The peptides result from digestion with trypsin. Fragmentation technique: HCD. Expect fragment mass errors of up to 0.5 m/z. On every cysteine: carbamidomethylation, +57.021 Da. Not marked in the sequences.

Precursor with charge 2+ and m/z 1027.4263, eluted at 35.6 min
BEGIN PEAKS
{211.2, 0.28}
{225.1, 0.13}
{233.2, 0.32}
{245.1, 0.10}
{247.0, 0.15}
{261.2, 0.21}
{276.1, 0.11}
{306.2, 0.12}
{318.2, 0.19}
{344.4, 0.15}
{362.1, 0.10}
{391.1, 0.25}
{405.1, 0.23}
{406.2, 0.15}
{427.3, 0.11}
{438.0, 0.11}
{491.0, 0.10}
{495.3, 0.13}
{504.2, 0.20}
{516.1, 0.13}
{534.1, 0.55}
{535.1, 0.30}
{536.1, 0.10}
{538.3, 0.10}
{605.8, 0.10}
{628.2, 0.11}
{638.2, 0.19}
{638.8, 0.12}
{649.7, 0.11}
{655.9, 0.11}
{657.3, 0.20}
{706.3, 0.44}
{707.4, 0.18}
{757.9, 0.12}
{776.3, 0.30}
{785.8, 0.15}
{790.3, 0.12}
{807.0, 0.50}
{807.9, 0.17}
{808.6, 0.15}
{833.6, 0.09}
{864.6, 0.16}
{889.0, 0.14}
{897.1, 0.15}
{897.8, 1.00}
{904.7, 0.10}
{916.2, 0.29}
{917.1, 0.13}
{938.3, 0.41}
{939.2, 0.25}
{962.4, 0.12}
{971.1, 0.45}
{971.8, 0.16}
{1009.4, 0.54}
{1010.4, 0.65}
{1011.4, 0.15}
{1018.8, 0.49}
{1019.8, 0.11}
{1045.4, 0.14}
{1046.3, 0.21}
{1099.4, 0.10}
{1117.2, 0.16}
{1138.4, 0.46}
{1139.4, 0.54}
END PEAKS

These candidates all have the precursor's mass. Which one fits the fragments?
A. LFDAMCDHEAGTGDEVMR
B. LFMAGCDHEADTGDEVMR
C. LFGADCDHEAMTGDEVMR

LFGADCDHEAMTGDEVMR, choice C. b and y ions matched in the spectrum: 10 for A, 9 for B and 18 for C.

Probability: 99%
Peak annotations:
m/z 233.2: a2
m/z 261.2: b2
m/z 306.2: y2
m/z 318.2: b3
m/z 405.1: y3
m/z 504.2: b5
m/z 516.1: y4-H2O
m/z 534.1: y4
m/z 638.2: y11(2+)
m/z 706.3: y6
m/z 707.4: y6 13C
m/z 790.3: y7-NH3
m/z 807.0: y7
m/z 807.9: y7 13C
m/z 897.8: y16(2+)
m/z 916.2: b8
m/z 917.1: b8 13C
m/z 938.3: y8
m/z 939.2: y8 13C
m/z 971.1: y17(2+)
m/z 1009.4: y9
m/z 1018.8: precursor-H2O(2+)
m/z 1045.4: b9
m/z 1138.4: y10